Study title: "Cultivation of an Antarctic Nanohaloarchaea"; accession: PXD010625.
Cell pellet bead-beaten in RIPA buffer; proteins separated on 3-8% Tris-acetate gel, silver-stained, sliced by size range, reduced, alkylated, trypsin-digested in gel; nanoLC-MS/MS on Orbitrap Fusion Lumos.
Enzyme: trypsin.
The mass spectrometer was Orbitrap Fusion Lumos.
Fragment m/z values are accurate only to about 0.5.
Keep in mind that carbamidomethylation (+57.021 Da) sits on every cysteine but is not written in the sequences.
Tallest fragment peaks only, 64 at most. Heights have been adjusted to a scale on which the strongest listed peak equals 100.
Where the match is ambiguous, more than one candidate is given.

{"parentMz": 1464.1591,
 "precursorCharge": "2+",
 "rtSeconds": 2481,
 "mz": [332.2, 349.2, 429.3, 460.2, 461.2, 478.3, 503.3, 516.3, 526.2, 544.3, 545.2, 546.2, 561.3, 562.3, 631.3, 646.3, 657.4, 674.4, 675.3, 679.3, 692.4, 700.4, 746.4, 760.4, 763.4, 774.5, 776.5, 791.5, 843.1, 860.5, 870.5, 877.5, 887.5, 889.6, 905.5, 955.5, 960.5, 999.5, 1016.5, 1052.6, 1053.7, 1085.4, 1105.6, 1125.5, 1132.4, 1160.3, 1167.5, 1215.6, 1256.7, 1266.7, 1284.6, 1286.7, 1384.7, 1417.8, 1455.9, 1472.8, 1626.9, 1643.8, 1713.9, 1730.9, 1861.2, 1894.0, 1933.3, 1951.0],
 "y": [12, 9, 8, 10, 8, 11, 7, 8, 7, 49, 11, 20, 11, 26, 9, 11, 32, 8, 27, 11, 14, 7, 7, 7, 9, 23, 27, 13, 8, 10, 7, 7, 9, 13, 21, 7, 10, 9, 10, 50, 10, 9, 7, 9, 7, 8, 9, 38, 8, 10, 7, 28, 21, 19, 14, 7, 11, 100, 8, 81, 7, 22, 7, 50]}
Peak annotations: 503.3 -> y(4) | 776.5 -> y(6) +CL | 905.5 -> y(7) +E | 1052.6 -> y(8) +F | 1215.6 -> y(9) +Y | 1286.7 -> y(10) +A | 1417.8 -> y(11) +M | 1643.8 -> y(13) +PE | 1730.9 -> y(14) +S | 1894.0 -> y(15) +Y | 1951.0 -> y(16) +G | 349.2 -> b(3) +QGY | 478.3 -> b(4) +E | 692.4 -> b(6) +TL | 791.5 -> b(7) +V | 1284.6 -> b(12) | 887.5 -> y(7)-H2O | 1713.9 -> y(14)-NH3 | 332.2 -> b(3)-NH3 | 460.2 -> b(4)-H2O | 561.3 -> b(5)-H2O | 562.3 -> b(5)-NH3 | 674.4 -> b(6)-H2O | 675.3 -> b(6)-NH3 | 774.5 -> b(7)-NH3 | 960.5 -> b(9)-NH3 | 1016.5 -> b(10)-H2O | 1266.7 -> b(12)-H2O | 1053.7 -> y(8) isotope
Candidates:
1. QGYETLVDAGYSPEMAYFECLNELK (99%)
Modifications: only the fixed ones
Chemical formula: C130H191N29O44S2
Theoretical neutral mass: 2926.3041 Da
Explained intensity: 63%
Bonds covered: 15 of 24
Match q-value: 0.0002
Precursor neutral mass: 2926.304 Da
Residues the ladder does not order: Q1-Y3, T5-L6, D8-A9, P13-E14, C20-L21, N22-K25